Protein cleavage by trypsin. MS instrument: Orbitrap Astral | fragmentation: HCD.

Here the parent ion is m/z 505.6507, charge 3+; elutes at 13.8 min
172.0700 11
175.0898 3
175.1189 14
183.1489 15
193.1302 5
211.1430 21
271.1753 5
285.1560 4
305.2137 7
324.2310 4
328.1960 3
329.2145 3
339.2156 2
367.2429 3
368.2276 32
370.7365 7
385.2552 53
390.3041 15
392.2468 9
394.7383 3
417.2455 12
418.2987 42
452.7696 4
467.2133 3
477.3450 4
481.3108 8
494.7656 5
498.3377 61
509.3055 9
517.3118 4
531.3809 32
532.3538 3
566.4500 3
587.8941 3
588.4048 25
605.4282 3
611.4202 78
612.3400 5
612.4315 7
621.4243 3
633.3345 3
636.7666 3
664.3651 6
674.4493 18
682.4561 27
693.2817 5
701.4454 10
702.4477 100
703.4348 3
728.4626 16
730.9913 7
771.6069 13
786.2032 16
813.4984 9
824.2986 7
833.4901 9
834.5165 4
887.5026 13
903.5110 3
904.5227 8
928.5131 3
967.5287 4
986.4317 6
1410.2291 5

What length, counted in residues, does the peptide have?
Peptide length = 11 residues.

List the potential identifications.
[+304.2071]-LIGNMALLPIR (confidence 0.99)

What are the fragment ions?
702.4477 b4; 611.4202 y5; 498.3377 y4; 385.2552 y3; 418.2987 b1; 531.3809 b2; 368.2276 y3-NH3; 682.4561 y6; 588.4048 b3; 211.1430 LP internal; 674.4493 a4; 183.1489 LP-CO internal; 390.3041 a1; 175.1189 y1; 887.5026 b6-NH3; 172.0700 GN internal; 813.4984 y7; 833.4901 b5; 904.5227 b6; 481.3108 y4-NH3; 305.2137 intact tag; 193.1302 y3++; 271.1753 y2-NH3; 285.1560 IGN internal; 967.5287 y9-NH3; 367.2429 y3-H2O

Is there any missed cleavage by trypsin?
None were missed.